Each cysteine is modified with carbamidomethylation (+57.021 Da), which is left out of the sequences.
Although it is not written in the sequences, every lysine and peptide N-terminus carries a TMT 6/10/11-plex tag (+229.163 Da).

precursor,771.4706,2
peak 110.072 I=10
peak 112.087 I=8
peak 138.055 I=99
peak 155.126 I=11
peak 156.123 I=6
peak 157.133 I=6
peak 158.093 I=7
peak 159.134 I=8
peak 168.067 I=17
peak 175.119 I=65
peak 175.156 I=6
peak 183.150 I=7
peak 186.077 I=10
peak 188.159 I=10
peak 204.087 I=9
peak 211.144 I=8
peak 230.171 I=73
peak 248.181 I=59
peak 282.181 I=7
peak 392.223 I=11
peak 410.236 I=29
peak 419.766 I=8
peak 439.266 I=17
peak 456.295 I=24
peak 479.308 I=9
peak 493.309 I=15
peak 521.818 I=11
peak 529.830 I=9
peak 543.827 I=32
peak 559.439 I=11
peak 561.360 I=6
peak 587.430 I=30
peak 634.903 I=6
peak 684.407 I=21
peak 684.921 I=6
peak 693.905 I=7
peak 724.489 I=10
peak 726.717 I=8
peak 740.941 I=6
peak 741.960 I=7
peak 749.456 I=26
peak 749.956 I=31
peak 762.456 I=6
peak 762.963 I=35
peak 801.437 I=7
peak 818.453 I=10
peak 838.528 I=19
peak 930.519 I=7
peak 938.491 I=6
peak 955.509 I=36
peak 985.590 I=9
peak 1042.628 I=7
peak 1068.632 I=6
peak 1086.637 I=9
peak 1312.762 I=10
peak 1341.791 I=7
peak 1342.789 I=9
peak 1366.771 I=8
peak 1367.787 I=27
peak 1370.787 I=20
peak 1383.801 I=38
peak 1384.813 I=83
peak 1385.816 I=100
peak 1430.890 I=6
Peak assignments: immonium H at 110.072, immonium R-NH3 at 112.087, y1-NH3+ at 158.093, y1+ at 175.119, tag ion at 230.171, int. PLA at 282.181, y4-NH3+ at 439.266, y4+ at 456.295, b4++ at 493.309, b5++ at 543.827, a1+ at 559.439, b1+ at 587.430, b8++ at 684.407, b2+ at 724.489, p-H2O++ at 762.456, p-NH3++ at 762.963, y7-NH3+ at 801.437, y7+ at 818.453, b3+ at 838.528, y8-NH3+ at 938.491, y8+ at 955.509, b4+ at 985.590, b5-H2O+ at 1068.632, b5+ at 1086.637
ID: KHNFTPLAR - 0.99
Mods: only the fixed ones
Elemental formula: C65[13C]8H118N18[15N]2O16
Theoretical neutral mass: 1540.9244 Da
Explained intensity: 38%
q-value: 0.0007
Source protein: 3-ketoacyl-CoA thiolase, mitochondrial (ACAA2, P42765)
Location: 270-278
Precursor neutral mass: 1540.927 Da
Stretches of unproven order: P6-A8

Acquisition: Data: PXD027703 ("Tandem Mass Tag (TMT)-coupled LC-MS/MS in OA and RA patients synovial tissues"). Sample species: Homo sapiens. Recorded for this sample: run type: fraction series; material: synovial tissue; mixed groups: rheumatoid arthritis pools and osteoarthritis pools; extract: high pH reversed-phase peptide fraction. Digestion: trypsin. The instrument in this experiment was Q Exactive; ions were fragmented by HCD.